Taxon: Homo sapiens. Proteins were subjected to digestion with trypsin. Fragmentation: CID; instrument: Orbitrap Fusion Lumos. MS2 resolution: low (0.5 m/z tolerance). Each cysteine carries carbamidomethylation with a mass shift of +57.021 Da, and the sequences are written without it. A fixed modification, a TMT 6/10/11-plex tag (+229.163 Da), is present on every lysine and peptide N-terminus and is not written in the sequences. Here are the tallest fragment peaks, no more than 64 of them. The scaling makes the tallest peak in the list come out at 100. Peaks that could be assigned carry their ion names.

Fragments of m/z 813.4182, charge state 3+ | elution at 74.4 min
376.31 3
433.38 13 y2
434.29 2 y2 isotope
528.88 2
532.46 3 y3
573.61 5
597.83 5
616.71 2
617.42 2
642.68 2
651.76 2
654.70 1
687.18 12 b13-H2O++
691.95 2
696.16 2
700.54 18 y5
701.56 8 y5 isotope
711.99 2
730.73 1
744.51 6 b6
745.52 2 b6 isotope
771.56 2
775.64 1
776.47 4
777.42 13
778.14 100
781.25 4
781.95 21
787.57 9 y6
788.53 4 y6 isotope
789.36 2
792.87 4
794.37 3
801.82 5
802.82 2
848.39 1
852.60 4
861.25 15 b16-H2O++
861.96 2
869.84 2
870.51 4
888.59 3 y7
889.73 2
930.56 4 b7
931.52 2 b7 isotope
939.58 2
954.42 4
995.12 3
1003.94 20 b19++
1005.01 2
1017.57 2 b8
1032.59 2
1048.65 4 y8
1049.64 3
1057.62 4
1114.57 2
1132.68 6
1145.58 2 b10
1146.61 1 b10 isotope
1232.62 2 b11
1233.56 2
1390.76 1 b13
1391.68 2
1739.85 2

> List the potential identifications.
#1 SSSGPVWSGASSACTSPAVGK	0.99